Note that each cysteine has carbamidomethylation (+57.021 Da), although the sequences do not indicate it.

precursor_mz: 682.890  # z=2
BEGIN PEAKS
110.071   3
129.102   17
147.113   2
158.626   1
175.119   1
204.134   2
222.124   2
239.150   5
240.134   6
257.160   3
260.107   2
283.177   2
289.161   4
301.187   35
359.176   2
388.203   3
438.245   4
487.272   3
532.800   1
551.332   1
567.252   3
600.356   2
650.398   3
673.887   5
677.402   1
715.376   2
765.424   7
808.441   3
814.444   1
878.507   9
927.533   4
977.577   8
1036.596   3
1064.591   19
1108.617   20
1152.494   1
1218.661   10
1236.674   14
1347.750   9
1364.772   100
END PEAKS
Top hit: KQMVIDVLHPGK (0.99)
Modified residues: none
Elemental formula: C61H105N17O16S
Bond coverage: 11 of 11
Taxon: Homo sapiens
Precursor neutral mass: 1363.765 Da
Fragment assignments:
mz,ion
147.113,y1 +K
204.134,y2 +G
301.187,y3 +P
438.245,y4 +H
551.332,y5 +L
650.398,y6 +V
765.424,y7 +D
878.507,y8 +I
977.577,y9 +V
1108.617,y10 +M
1236.674,y11 +Q
257.160,b2 +KQ
388.203,b3 +M
487.272,b4 +V
600.356,b5 +I
715.376,b6 +D
814.444,b7 +V
927.533,b8 +L
1064.591,b9 +H
532.800,b9(2+)
1218.661,b11 +PG
129.102,y1-H2O
283.177,y3-H2O
239.150,b2-H2O
240.134,b2-NH3
1036.596,a9
673.887,p-H2O(2+)
1364.772,p
260.107,QM internal
359.176,QMV internal
110.071,H immonium

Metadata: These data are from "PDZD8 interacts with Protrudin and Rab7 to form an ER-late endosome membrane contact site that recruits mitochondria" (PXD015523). This one is from Homo sapiens. The study identifies interaction partners of the ER protein PDZD8 and of Protrudin (ZFYVE27) to characterise an ER–late endosome membrane contact site. Endogenous proteins were immunoprecipitated from crosslinked HCT116 cells with anti-PDZD8 or anti-Protrudin antibodies, or without antibody as control, in three biological replicates each, and analysed by label-free mass spectrometry. Conditions of this sample: strain: HCT116; material: cells; treatment: DSP crosslinking; extract: immunoprecipitation, on-bead tryptic digest. The sample was digested using trypsin. The data come from Q Exactive Plus. The peak lists were processed by MaxQuant, which moves fragments of known charge to their 1+ m/z.